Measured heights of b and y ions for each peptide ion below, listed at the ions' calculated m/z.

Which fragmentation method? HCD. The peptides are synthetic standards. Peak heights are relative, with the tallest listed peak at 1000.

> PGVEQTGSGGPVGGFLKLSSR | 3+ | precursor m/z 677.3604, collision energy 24
1066.5164 , 81 <b12>
1063.6259 , 59 <y10>
967.0105 , 244 <y20++>
964.5574 , 243 <y9>
938.4998 , 154 <y19++>
907.5359 , 105 <y8>
888.9656 , 693 <y18++>
870.3952 , 230 <b10>
841.4490 , 71 <b18++>
824.4443 , 595 <y17++>
760.4150 , 889 <y16++>
756.3522 , 64 <b8>
709.8912 , 1000 <y15++>
703.4461 , 153 <y6>
681.3804 , 289 <y14++>
637.8644 , 249 <y13++>
612.2988 , 155 <b6>
609.3537 , 158 <y12++>
590.3621 , 190 <y5>
580.8430 , 230 <y11++>
511.2511 , 284 <b5>
482.7823 , 298 <y9++>
462.2671 , 242 <y4>
454.2716 , 96 <y8++>
425.7609 , 56 <y7++>
383.1925 , 433 <b4>
352.2267 , 86 <y6++>
349.1830 , 75 <y3>
295.6847 , 41 <y5++>
254.1499 , 335 <b3>
175.1190 , 72 <y1>
155.0815 , 226 <b2>

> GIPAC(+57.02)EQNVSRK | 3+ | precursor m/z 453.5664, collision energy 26
1091.5262 , 18 <y9>
1020.4891 , 46 <y8>
860.4584 , 39 <y7>
731.4158 , 24 <y6>
603.3573 , 38 <y5>
594.7932 , 1000 <y10++>
546.2667 , 161 <y9++>
510.7482 , 130 <y8++>
489.3144 , 35 <y4>
390.2459 , 118 <y3>
303.2139 , 5 <y2>
245.1608 , 15 <y4++>
171.1128 , 69 <b2>
147.1128 , 17 <y1>

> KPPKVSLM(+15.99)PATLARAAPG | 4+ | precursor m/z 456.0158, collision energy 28
897.5226 , 93 <b8>
789.4634 , 31 <b15++>
756.4363 , 497 <y8>
750.4872 , 41 <b7>
655.3886 , 339 <y7>
640.3758 , 31 <b12++>
583.8337 , 172 <b11++>
550.3237 , 735 <b16+++>
542.3045 , 532 <y6>
533.3099 , 203 <b10++>
526.6447 , 256 <b15+++>
502.9657 , 44 <b14+++>
497.7914 , 100 <b9++>
471.2674 , 128 <y5>
449.2650 , 901 <b8++>
389.5583 , 48 <b11+++>
375.7473 , 180 <b7++>
355.8757 , 23 <b10+++>
323.2078 , 34 <b3>
299.8457 , 225 <b8+++>
244.1292 , 37 <y3>
226.1550 , 154 <b2>
173.0921 , 1000 <y2>

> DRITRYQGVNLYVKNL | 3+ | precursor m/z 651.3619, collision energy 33
853.9705 , 276 <b14++>
805.4315 , 7 <b6>
789.9230 , 436 <b13++>
740.3888 , 1000 <b12++>
658.8571 , 576 <b11++>
642.3682 , 28 <b5>
602.3151 , 595 <b10++>
545.2936 , 43 <b9++>
495.7594 , 19 <b8++>
486.2671 , 12 <b4>
473.3082 , 18 <y4>
467.2487 , 20 <b7++>
403.2194 , 6 <b6++>
385.2194 , 24 <b3>
374.2398 , 191 <y3>
321.6877 , 16 <b5++>
272.1353 , 44 <b2>
246.1448 , 200 <y2>
132.1019 , 77 <y1>

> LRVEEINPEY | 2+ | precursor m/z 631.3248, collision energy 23
1080.5684 , 172 <b9>
854.4730 , 1000 <b7>
764.3461 , 7 <y6>
740.4301 , 179 <b6>
627.3461 , 42 <b5>
540.7878 , 105 <b9++>
522.2195 , 67 <y4>
498.3035 , 27 <b4>
476.2665 , 94 <b8++>
427.7402 , 105 <b7++>
408.1765 , 436 <y3>
370.7187 , 7 <b6++>
311.1237 , 11 <y2>
182.0812 , 92 <y1>

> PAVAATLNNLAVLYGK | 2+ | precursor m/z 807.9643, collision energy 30
1517.8687 , 29 <y15>
1446.8315 , 74 <y14>
1347.7631 , 224 <y13>
1276.7260 , 245 <y12>
1248.7311 , 24 <b13>
1205.6888 , 263 <y11>
1135.6470 , 55 <b12>
1104.6411 , 168 <y10>
1036.5786 , 55 <b11>
991.5571 , 242 <y9>
965.5414 , 41 <b10>
877.5142 , 82 <y8>
852.4574 , 43 <b9>
763.4713 , 65 <y7>
738.4145 , 35 <b8>
723.9194 , 9 <y14++>
650.3872 , 131 <y6>
624.3715 , 34 <b7>
579.3501 , 165 <y5>
552.8242 , 10 <y10++>
511.2875 , 117 <b6>
480.2816 , 384 <y4>
410.2398 , 257 <b5>
367.1976 , 357 <y3>
339.2027 , 565 <b4>
268.1656 , 822 <b3>
204.1343 , 305 <y2>
169.0972 , 1000 <b2>
147.1128 , 76 <y1>

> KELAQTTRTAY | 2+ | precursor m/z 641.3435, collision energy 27
1153.5848 , 424 <y10>
1100.6058 , 18 <b10>
1024.5422 , 504 <y9>
928.5211 , 47 <b8>
911.4581 , 435 <y8>
840.4210 , 330 <y7>
712.3624 , 321 <y6>
671.3723 , 59 <b6>
611.3148 , 139 <y5>
577.2960 , 28 <y10++>
570.3246 , 96 <b5>
550.8066 , 1000 <b10++>
515.2880 , 169 <b9++>
512.7747 , 20 <y9++>
510.2671 , 59 <y4>
464.7642 , 74 <b8++>
442.2660 , 171 <b4>
420.7141 , 9 <y7++>
371.2289 , 212 <b3>
354.1660 , 29 <y3>
258.1448 , 125 <b2>
253.1183 , 33 <y2>
182.0812 , 61 <y1>

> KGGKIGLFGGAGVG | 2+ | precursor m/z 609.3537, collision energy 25
1089.6051 , 109 <y13>
1043.5996 , 208 <b12>
1032.5836 , 20 <y12>
986.5782 , 117 <b11>
915.5411 , 49 <b10>
858.5196 , 57 <b9>
847.4672 , 18 <y10>
801.4981 , 109 <b8>
734.3832 , 30 <y9>
677.3617 , 8 <y8>
654.4297 , 139 <b7>
571.8376 , 1000 <b13++>
564.2776 , 70 <y7>
545.3062 , 8 <y13++>
541.3456 , 31 <b6>
522.3035 , 550 <b12++>
493.7927 , 167 <b11++>
484.3242 , 70 <b5>
458.2742 , 19 <b10++>
429.7634 , 9 <b9++>
417.2092 , 48 <y6>
371.2401 , 72 <b4>
360.1878 , 21 <y5>
303.1663 , 28 <y4>
243.1452 , 14 <b3>
232.1292 , 39 <y3>
186.1237 , 22 <b2>
175.1077 , 80 <y2>

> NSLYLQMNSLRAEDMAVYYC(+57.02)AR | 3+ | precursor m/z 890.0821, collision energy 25
1277.5980 , 31 <y21++>
1234.0820 , 264 <y20++>
1177.5399 , 1000 <y19++>
1148.4863 , 86 <y9>
1096.0083 , 902 <y18++>
1039.4663 , 842 <y17++>
1033.4594 , 104 <y8>
975.4370 , 516 <y16++>
919.4322 , 109 <b16++>
909.9167 , 313 <y15++>
902.4189 , 171 <y7>
852.8953 , 146 <y14++>
850.4128 , 44 <b7>
831.3818 , 232 <y6>
818.3934 , 158 <b14++>
809.3793 , 37 <y13++>
760.8799 , 25 <b13++>
752.8372 , 111 <y12++>
732.3134 , 353 <y5>
719.3723 , 41 <b6>
591.3137 , 44 <b5>
569.2501 , 173 <y4>
478.2296 , 207 <b4>
406.1867 , 40 <y3>
315.1663 , 439 <b3>
202.0822 , 183 <b2>
175.1190 , 33 <y1>

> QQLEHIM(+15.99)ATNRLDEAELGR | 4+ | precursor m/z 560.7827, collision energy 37
902.4578 , 164 <y8>
871.4362 , 119 <y15++>
802.9067 , 402 <y14++>
789.3737 , 260 <y7>
749.3940 , 60 <b6>
746.3646 , 738 <y13++>
674.3468 , 459 <y6>
672.8469 , 1000 <y12++>
662.0021 , 114 <y17+++>
637.3284 , 417 <y11++>
624.3074 , 94 <y16+++>
586.8046 , 251 <y10++>
581.2932 , 438 <y15+++>
545.3042 , 280 <y5>
534.7607 , 51 <b9++>
529.7831 , 40 <y9++>
499.2511 , 51 <b4>
474.2671 , 281 <y4>
345.2245 , 541 <y3>
257.1244 , 43 <b2>
232.1404 , 250 <y2>
175.1190 , 346 <y1>

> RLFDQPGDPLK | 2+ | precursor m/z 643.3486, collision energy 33
1139.5844 , 68 <b10>
1129.5887 , 8 <y10>
1026.5004 , 22 <b9>
1016.5048 , 8 <y9>
929.4476 , 1000 <b8>
869.4363 , 7 <y8>
814.4206 , 55 <b7>
757.3992 , 6 <b6>
754.4094 , 22 <y7>
660.3464 , 286 <b5>
626.3508 , 65 <y6>
532.2878 , 429 <b4>
529.2980 , 12 <y5>
513.7538 , 18 <b9++>
472.2766 , 16 <y4>
465.2274 , 20 <b8++>
417.2609 , 26 <b3>
407.7140 , 4 <b7++>
357.2496 , 521 <y3>
330.6768 , 11 <b5++>
270.1924 , 19 <b2>
260.1969 , 104 <y2>
147.1128 , 238 <y1>

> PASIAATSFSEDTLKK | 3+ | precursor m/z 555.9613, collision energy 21
1054.5415 , 52 <y9>
967.5095 , 93 <y8>
820.4411 , 229 <y7>
784.9119 , 444 <y15++>
749.3934 , 1000 <y14++>
733.4091 , 99 <y6>
705.8774 , 115 <y13++>
699.3672 , 58 <b8>
649.3353 , 340 <y12++>
613.8168 , 138 <y11++>
612.3351 , 55 <b7>
604.3665 , 58 <y5>
578.2982 , 112 <y10++>
527.7744 , 167 <y9++>
511.2875 , 114 <b6>
489.3395 , 52 <y4>
484.2584 , 130 <y8++>
440.2504 , 56 <b5>
410.7242 , 89 <y7++>
388.2918 , 18 <y3>
369.2133 , 79 <b4>
367.2082 , 19 <y6++>
302.6869 , 31 <y5++>
275.2078 , 50 <y2>
256.1292 , 132 <b3>
245.1734 , 53 <y4++>
169.0972 , 488 <b2>
147.1128 , 110 <y1>

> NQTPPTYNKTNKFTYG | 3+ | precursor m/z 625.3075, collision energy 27
1433.7059 , 37 <y12>
1072.5422 , 15 <y9>
830.4043 , 37 <y7>
816.4069 , 387 <y14++>
765.8830 , 1000 <y13++>
729.3566 , 36 <y6>
717.3566 , 197 <y12++>
618.3064 , 16 <y10++>
573.2829 , 15 <b10++>
536.7747 , 20 <y9++>
487.2187 , 17 <y4>
344.1565 , 98 <b3>
340.1503 , 14 <y3>
243.1088 , 342 <b2>
239.1026 , 63 <y2>

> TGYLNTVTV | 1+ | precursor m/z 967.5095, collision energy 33
749.3828 , 28 <b7>
650.3144 , 113 <b6>
549.2667 , 114 <b5>
435.2238 , 156 <b4>
322.1397 , 1000 <b3>
219.1339 , 98 <y2>
159.0764 , 47 <b2>
118.0863 , 12 <y1>